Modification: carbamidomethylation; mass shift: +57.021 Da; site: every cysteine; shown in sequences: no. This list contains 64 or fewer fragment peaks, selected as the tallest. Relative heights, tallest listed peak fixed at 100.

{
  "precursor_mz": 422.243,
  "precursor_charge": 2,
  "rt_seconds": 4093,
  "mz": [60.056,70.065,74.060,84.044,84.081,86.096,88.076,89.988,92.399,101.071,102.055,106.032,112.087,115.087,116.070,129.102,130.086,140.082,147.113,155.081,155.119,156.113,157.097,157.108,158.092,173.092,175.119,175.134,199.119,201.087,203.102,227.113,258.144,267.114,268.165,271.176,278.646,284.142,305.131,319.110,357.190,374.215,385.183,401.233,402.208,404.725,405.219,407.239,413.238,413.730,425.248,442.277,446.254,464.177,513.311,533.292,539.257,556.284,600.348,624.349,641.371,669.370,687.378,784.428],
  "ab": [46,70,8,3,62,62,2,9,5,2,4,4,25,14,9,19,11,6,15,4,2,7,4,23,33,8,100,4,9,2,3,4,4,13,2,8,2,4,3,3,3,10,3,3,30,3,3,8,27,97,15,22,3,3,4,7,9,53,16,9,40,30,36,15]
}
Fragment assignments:
y1: 175.119
y4: 442.277
y5: 513.311
y6: 600.348
y7: 687.378
b4: 402.208
b6: 556.284
b6^2+: 278.646
b7: 669.370
y1-H2O: 157.108
y1-NH3: 158.092
y2-NH3: 271.176
y4-NH3: 425.248
b2-NH3: 227.113
b4-NH3: 385.183
b6-NH3: 539.257
a4: 374.215
a7: 641.371
prec-H2O^2+: 413.238
prec-NH3^2+: 413.730
internal PG: 155.081
internal PGL: 268.165
Imm-P: 70.065
Imm-L/I: 86.096
Imm-R-NH3: 112.087
Best hit: RSSAPGLR (prob. 99%)
Modified residues: none
Molecular formula: C34H62N14O11
Share of listed intensity explained: 68%
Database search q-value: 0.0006
Observed mass: 842.471 Da
Residues whose order the peaks leave open: P5-G6

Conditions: Conditions of this sample: organism: Helicobacter pylori. The digest was prepared with trypsin.